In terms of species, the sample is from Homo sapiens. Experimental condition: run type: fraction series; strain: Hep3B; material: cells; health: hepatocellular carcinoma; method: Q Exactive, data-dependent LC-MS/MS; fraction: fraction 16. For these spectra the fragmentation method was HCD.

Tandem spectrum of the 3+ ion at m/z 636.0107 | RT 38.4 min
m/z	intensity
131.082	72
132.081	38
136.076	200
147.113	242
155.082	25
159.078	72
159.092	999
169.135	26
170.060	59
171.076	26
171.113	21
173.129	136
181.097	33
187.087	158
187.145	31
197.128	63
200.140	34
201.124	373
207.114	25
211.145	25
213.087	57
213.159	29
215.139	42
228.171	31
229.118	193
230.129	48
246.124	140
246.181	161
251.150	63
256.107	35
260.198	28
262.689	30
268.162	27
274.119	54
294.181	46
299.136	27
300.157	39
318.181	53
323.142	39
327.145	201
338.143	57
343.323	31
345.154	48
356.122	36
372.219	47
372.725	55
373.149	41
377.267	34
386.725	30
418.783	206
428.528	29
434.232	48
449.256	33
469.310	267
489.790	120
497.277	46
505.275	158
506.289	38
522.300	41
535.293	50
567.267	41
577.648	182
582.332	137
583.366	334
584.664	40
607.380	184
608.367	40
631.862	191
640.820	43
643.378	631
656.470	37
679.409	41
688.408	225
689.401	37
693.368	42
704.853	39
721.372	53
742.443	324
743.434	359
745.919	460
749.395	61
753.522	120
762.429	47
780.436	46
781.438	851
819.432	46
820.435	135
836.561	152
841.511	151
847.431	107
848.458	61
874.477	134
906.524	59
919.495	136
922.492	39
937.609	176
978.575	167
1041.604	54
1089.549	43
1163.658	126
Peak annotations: {"y1 +K": 147.11, "y2 +V": 246.18, "y3++ +V": 173.13, "y7": 643.38, "y8 +V": 742.44, "y9 +V": 841.51, "y10 +H": 978.58, "y10++": 489.79, "y12 +NA": 1163.66, "y12++": 582.33, "y13++ +V": 631.86, "y14++ +L": 688.41, "y15++ +D": 745.92, "y16++ +A": 781.44, "y17++ +W": 874.48, "b2 +AS": 159.08, "b3 +W": 345.15, "y2-H2O": 228.17, "y14-H2O++": 679.41, "b3-H2O": 327.15, "a2": 131.08, "internal PG": 155.08, "internal VP-CO": 169.14, "internal VP": 197.13, "internal DL-CO": 201.12, "internal LV": 213.16, "internal DL": 229.12, "internal SW-CO": 246.12, "internal SW-H2O": 256.11, "internal SW": 274.12, "internal PGSG": 299.14, "internal ADL": 300.16, "internal WAD": 373.15, "imm(W)": 159.09}
Sequence: ASWADLVNAHVVPGSGVVK
Certainty: 99%
Not ruled out: -
Error: -0.3 ppm
Explained intensity: 57%
Protein: Uridine 5'-monophosphate synthase (UMPS, P11172)
Protein positions: 334-352
Taxon: Homo sapiens
Order taken from the database: A1-S2, N8-A9, P13-G16